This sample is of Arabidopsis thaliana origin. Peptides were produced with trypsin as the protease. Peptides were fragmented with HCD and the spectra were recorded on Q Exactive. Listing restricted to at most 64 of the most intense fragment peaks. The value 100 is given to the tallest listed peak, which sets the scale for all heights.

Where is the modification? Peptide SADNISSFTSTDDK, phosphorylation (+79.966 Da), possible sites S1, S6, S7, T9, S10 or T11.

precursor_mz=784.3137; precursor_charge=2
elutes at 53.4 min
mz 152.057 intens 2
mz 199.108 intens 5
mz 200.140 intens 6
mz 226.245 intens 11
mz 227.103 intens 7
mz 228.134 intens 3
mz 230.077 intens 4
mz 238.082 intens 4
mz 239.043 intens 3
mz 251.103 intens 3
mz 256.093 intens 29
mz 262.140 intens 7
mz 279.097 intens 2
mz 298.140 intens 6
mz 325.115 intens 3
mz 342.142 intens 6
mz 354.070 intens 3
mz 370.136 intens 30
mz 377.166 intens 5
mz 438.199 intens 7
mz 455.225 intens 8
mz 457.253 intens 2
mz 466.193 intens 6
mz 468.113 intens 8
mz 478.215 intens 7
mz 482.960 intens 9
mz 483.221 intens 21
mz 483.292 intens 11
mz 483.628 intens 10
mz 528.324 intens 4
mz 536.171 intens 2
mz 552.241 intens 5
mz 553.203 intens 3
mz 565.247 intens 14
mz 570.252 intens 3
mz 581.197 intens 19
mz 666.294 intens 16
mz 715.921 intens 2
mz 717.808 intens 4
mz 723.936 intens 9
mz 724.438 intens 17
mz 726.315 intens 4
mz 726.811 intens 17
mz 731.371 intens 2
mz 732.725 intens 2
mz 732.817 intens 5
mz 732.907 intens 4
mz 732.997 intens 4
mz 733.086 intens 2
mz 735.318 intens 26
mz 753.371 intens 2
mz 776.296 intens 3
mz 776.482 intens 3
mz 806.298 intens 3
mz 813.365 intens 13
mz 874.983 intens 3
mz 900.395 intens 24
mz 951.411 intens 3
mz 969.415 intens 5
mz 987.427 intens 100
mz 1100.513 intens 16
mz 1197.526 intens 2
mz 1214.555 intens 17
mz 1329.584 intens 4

The modification is assigned to S1: S(ph)ADNISSFTSTDDK. Modification at S1 explains b5 at 581.197, y9 at 987.427 and y11 at 1214.555; modification at S6 does not. S1 accounts for b5 at 581.197, y8 at 900.395 and y9 at 987.427, which S7 cannot do. The modification must be on S1, not on T9, to fit b5 at 581.197, y8 at 900.395 and y9 at 987.427.

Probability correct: 0.99
Assigned peaks:
- y2, 262.140
- y3, 377.166
- y4, 478.215
- y5, 565.247
- y6, 666.294
- y7, 813.365
- y8, 900.395
- y9, 987.427
- y10, 1100.513
- y11, 1214.555
- y12, 1329.584
- b2, 239.043
- b3, 354.070
- b4, 468.113
- b5, 581.197
- y9-H2O, 969.415
- y11-NH3, 1197.526
- b3-H3PO4, 256.093
- b4-H3PO4, 370.136
- b5-H3PO4, 483.221
- b6-H3PO4, 570.252
- a5, 553.203
- precursor-H3PO4++, 735.318
- NI-CO internal, 200.140
- NI internal, 228.134
- DN internal, 230.077